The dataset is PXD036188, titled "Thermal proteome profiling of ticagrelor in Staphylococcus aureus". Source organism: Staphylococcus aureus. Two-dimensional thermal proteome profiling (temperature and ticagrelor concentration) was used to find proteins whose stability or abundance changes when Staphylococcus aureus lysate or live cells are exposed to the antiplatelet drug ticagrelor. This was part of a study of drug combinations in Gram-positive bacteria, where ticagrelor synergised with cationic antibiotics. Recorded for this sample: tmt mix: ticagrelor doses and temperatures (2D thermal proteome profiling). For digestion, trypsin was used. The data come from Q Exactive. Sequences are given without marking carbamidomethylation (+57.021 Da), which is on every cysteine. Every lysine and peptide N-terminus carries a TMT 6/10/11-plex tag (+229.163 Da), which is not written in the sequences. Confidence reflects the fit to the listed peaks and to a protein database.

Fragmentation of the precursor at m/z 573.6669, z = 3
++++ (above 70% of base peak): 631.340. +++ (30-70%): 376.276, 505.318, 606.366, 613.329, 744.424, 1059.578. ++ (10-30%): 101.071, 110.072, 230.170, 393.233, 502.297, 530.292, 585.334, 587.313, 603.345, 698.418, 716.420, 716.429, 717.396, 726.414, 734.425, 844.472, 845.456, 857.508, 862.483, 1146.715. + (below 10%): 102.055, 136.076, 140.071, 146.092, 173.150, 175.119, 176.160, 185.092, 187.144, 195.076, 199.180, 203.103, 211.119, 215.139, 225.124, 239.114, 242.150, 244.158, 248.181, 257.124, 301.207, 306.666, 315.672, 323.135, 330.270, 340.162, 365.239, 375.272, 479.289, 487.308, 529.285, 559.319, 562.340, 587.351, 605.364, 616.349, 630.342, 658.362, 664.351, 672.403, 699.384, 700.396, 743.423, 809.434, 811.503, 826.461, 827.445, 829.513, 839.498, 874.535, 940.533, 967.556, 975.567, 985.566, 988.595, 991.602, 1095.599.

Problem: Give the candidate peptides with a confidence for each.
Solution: YHTLIQQTEK
Posterior probability: 99%

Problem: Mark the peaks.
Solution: b3 = 631.34; b3-H2O = 613.33; b4 = 744.42; y3 = 606.37; y1 = 376.28; y2 = 505.32; cleaved tag = 230.17; b4-H2O = 726.41; y4 = 734.43; b5 = 857.51; y5-NH3 = 845.46; a4 = 716.43; b2 = 530.29; y4-NH3 = 717.40; b1 = 393.23; y5 = 862.48; a3 = 603.35; a2 = 502.30; imm(Q) = 101.07; y4-H2O = 716.42; y5-H2O = 844.47; imm(H) = 110.07; a5 = 829.51; y2-H2O = 487.31; b6 = 985.57; int HT = 239.11; int IQ = 242.15; y6 = 975.57; a1 = 365.24; int QQ = 257.12; int TL-CO = 187.14; b5-H2O = 839.50; y2-H2O++ = 244.16; int TL = 215.14; imm(E) = 102.06; int HT-CO = 211.12; b6-H2O = 967.56; imm(Y) = 136.08

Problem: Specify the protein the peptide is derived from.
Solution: YdhG-like domain-containing protein (TMSFP482_23180, A0A5S9C746), residues 79 to 88; it is shared, with other genes numbering 8.

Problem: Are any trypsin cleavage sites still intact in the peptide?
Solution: No.

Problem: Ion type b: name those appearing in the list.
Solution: b1, b2, b3, b4, b5 and b6.

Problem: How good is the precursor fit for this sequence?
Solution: The mass error is +1.2 ppm, as the calculated m/z is 573.6662.